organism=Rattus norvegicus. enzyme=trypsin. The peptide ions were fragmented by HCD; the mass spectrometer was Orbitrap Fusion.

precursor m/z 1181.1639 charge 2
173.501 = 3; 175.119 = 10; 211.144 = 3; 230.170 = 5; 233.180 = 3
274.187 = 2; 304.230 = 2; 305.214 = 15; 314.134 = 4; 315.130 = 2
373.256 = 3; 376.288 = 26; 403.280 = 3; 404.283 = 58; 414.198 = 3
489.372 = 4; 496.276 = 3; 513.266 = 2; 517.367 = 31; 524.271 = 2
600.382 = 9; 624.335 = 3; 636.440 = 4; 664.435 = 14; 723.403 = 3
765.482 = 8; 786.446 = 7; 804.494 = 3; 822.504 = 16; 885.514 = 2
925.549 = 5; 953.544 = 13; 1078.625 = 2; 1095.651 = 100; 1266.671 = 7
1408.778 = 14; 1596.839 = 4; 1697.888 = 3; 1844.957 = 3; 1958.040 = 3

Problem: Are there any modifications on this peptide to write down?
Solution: Reportable modification: yes; a TMTpro tag on the N-terminus.

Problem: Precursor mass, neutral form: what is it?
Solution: First m/z − 1.00728, then × 2: 2360.313 Da.

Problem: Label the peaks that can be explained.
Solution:
175.12	y1
274.19	y2
373.26	y3
600.38	y5
786.45	y7
885.51	y8
1095.65	y10
1408.78	y13
1596.84	y15
1697.89	y16
1844.96	y17
1958.04	y18
404.28	b1
517.37	b2
664.44	b3
765.48	b4
822.50	b5
953.54	b6
1266.67	b9
1078.63	y10-NH3
804.49	b5-H2O
376.29	a1
489.37	a2
636.44	a3
925.55	a6
211.14	PL internal
314.13	PTD internal
315.13	GEQ internal
414.20	VGEQ internal
496.28	PLVGE internal
524.27	PTDPL internal
624.34	PLVGEQ internal
305.21	intact tag

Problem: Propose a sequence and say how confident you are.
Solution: (+304.21)-VIFTGMPTDPLVGEQVVVR
Match confidence: near certain

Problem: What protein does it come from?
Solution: SET binding factor 1 (Sbf1, M0RAP5), residues 936 to 954; the same sequence is also encoded elsewhere (other genes: 1).

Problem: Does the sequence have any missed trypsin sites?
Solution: The peptide contains none.

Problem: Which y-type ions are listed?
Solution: y1, y2, y3, y5, y7, y8, y10, y13, y15, y16, y17 and y18.

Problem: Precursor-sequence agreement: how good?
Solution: Against the calculated m/z of 1181.1622, the error is +1.4 ppm.